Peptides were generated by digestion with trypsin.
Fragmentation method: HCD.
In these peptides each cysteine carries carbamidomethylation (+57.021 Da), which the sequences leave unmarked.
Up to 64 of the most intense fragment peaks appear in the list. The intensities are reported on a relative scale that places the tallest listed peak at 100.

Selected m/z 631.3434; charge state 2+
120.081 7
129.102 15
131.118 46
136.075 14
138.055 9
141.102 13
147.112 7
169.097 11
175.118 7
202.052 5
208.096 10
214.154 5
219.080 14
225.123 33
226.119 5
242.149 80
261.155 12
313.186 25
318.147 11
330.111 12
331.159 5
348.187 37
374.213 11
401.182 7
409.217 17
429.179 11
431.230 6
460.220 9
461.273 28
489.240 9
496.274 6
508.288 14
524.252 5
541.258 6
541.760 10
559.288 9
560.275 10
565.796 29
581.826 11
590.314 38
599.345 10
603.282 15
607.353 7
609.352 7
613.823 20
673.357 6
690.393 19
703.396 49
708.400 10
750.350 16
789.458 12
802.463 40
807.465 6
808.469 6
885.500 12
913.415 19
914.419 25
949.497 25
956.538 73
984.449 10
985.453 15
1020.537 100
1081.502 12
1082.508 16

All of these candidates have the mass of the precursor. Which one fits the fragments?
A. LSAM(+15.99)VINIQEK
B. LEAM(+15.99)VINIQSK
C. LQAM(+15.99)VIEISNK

Which one? C, LQAM(+15.99)VIEISNK.

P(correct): 99%
Identified fragments: 1020.537 = y9+; 242.149 = b2+; 956.538 = y9-CH4SO+; 703.396 = y6+; 802.463 = y7+; 590.314 = y5+; 348.187 = y3+; 225.123 = b2-NH3+; 565.796 = y10-H2O++; 461.273 = y4+; 949.497 = y8+; 313.186 = b3+; 129.102 = y1-H2O+; 219.080 = int(AM(+15.99)); 885.500 = y8-CH4SO+; 261.155 = y2+; 318.147 = int(AM(+15.99)V); 599.345 = p-CH4SO++; 489.240 = int(M(+15.99)VIE); 460.220 = b4+; 559.288 = b5+; 147.112 = y1+; 431.230 = int(AM(+15.99)VI); 214.154 = a2+; 331.159 = y3-NH3+